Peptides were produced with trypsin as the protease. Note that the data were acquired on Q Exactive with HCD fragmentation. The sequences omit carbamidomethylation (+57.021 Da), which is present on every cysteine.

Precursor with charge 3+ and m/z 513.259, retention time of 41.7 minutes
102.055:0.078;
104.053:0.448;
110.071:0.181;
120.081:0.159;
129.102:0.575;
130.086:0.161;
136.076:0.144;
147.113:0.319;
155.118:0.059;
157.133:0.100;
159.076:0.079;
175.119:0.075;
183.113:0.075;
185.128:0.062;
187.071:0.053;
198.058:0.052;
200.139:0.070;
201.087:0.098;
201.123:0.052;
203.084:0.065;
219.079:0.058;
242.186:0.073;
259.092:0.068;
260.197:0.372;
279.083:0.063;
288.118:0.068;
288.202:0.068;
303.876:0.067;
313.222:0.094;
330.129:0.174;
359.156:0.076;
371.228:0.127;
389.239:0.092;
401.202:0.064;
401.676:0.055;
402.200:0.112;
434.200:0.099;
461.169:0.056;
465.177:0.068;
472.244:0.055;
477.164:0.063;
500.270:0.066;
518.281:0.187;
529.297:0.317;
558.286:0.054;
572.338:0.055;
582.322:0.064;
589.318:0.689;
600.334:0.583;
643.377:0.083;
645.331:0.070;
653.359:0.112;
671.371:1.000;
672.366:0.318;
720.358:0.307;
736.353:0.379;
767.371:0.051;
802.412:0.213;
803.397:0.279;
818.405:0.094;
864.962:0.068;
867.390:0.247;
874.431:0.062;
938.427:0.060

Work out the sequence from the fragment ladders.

The precursor at m/z 513.259 with charge 3+ has a neutral mass of 1536.755 Da.

Starting from water plus a proton (19.018), the y series reads from the C-terminus:
y1 147.113: +128.095 = K
y2 260.197: +113.084 = L/I
y3 389.239: +129.042 = E
y4 518.281: +129.042 = E
y5 589.318: +71.037 = A
y6 736.353: +147.035 = M(+15.99)
y7 867.390: +131.037 = M
y8 938.427: +71.037 = A
From the last y ion to the whole peptide (MH+): 599.34 = residues not identified by this step

Stepping through the b ions from the N-terminus, beginning from a proton (1.007):
b2 200.139: +199.132 = a gap that fits A + K (order open)
b3 313.222: +113.083 = L/I
b5 529.297: +216.075 = a gap that fits D + T, or E + S (order open)
b6 600.334: +71.037 = A
b7 671.371: +71.037 = A
b8 802.412: +131.041 = M

Combined: <199.132>L<216.075>AAMM(+15.99)AEELK. These steps give only the mass of each gap. L stands for leucine or isoleucine, which have the same mass.

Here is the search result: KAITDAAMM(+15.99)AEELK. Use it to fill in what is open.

KA weighs 199.132, for the gap of 199.132.
TD weighs 216.075, for the gap of 216.075.
Whole peptide: calculated 1536.753 Da, measured 1536.755.

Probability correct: 0.85
Other possibilities: KAITDAAM(+15.99)MAEELK (confidence 0.15)
Peak labels, taking the likeliest candidate: {"147.113": "y1", "260.197": "y2", "389.239": "y3", "518.281": "y4", "589.318": "y5", "736.353": "y6", "867.390": "y7", "434.200": "y7(2+)", "938.427": "y8", "200.139": "b2", "313.222": "b3", "529.297": "b5", "600.334": "b6", "671.371": "b7", "802.412": "b8", "129.102": "y1-H2O", "130.086": "y1-NH3", "242.186": "y2-H2O", "371.228": "y3-H2O", "500.270": "y4-H2O", "803.397": "y7-CH4SO", "402.200": "y7-CH4SO(2+)", "874.431": "y8-CH4SO", "183.113": "b2-NH3", "582.322": "b6-H2O", "653.359": "b7-H2O", "572.338": "a6", "643.377": "a7", "157.133": "AI-CO internal", "159.076": "DA-CO internal", "185.128": "AI internal", "187.071": "DA internal", "201.087": "AE internal", "203.084": "AM internal", "219.079": "M(+15.99)A internal", "259.092": "EE internal", "279.083": "MM(+15.99) internal", "288.118": "TDA internal", "330.129": "AEE internal", "359.156": "TDAA internal", "401.202": "AITD internal", "477.164": "M(+15.99)AEE internal", "102.055": "imm. E", "104.053": "imm. M"}